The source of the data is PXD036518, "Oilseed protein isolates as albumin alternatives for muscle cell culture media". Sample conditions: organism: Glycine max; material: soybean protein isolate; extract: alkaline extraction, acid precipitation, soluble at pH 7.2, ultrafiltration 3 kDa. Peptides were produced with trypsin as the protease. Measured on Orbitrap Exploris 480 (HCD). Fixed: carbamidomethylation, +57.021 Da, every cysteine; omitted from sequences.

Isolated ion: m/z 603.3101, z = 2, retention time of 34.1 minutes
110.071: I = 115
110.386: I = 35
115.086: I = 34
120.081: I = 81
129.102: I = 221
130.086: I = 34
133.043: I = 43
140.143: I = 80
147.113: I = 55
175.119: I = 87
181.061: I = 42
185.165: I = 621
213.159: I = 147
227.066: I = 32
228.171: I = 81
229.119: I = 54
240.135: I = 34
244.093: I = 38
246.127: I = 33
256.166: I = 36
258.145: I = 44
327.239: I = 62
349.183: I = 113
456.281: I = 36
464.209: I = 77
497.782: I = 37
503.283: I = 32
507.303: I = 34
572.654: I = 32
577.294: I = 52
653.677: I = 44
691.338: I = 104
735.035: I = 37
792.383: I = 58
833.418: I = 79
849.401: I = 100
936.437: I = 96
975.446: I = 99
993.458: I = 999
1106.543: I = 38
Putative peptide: VIGSGTNLDSSR
Estimated probability: 0.50
Not ruled out: VLGSGTNLDSSR [0.50]
The sequence fits with Ile and with Leu.
Precursor neutral mass: 1204.606 Da
Annotation (top candidate): 175.119: y1, 349.183: y3, 464.209: y4, 577.294: y5, 691.338: y6, 792.383: y7, 849.401: y8, 936.437: y9, 993.458: y10, 1106.543: y11, 213.159: b2, 975.446: y10-H2O, 185.165: a2, 229.119: internal-LD, 240.135: internal-IGS-H2O, 258.145: internal-IGS